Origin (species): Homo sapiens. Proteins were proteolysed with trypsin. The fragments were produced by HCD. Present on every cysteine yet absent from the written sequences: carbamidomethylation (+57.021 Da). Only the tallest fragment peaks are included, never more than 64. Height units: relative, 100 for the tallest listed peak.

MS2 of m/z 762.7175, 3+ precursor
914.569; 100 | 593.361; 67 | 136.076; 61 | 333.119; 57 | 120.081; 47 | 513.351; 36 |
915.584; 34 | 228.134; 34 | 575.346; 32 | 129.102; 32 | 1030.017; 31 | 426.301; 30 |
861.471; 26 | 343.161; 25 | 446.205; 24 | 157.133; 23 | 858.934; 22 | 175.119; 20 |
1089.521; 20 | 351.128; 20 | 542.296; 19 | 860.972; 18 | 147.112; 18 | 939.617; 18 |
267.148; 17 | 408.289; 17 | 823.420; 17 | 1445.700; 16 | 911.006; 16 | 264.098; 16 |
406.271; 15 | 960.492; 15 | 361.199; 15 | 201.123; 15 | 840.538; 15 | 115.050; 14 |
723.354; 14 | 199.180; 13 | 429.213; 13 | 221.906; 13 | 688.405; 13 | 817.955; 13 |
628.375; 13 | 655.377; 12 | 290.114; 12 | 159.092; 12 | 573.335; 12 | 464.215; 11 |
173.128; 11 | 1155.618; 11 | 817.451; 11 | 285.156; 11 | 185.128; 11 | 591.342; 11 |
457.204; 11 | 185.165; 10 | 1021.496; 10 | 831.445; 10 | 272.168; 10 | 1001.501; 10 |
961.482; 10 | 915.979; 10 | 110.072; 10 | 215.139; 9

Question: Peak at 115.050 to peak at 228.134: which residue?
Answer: A gap of 113.084 fits leucine or isoleucine (L/I), residue mass 113.084.

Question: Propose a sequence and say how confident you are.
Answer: {"(+43.01)-ALGGDLASINNKEEQQTIWR": "99%"}

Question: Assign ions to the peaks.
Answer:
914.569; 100 ? | 593.361; 67 ? | 136.076; 61 ? | 333.119; 57 ? | 120.081; 47 ? | 513.351; 36 ? |
915.584; 34 ? | 228.134; 34 b2 | 575.346; 32 ? | 129.102; 32 ? | 1030.017; 31 y18++ | 426.301; 30 ? |
861.471; 26 ? | 343.161; 25 internal LGGD | 446.205; 24 ? | 157.133; 23 ? | 858.934; 22 y14++ | 175.119; 20 y1 |
1089.521; 20 y8 | 351.128; 20 ? | 542.296; 19 ? | 860.972; 18 ? | 147.112; 18 ? | 939.617; 18 ? |
267.148; 17 b3-H2O | 408.289; 17 ? | 823.420; 17 y13++ | 1445.700; 16 y11 | 911.006; 16 ? | 264.098; 16 ? |
406.271; 15 ? | 960.492; 15 y7 | 361.199; 15 y2 | 201.123; 15 ? | 840.538; 15 ? | 115.050; 14 b1 |
723.354; 14 y11++ | 199.180; 13 ? | 429.213; 13 ? | 221.906; 13 ? | 688.405; 13 ? | 817.955; 13 ? |
628.375; 13 ? | 655.377; 12 ? | 290.114; 12 ? | 159.092; 12 immonium W | 573.335; 12 ? | 464.215; 11 ? |
173.128; 11 ? | 1155.618; 11 ? | 817.451; 11 ? | 285.156; 11 b3 | 185.128; 11 ? | 591.342; 11 ? |
457.204; 11 b5 | 185.165; 10 ? | 1021.496; 10 y18-NH3++ | 831.445; 10 y6 | 272.168; 10 ? | 1001.501; 10 y17++ |
961.482; 10 ? | 915.979; 10 ? | 110.072; 10 ? | 215.139; 9 ?

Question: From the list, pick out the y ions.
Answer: y1, y2, y6, y7, y8, y11, y13, y14, y17 and y18.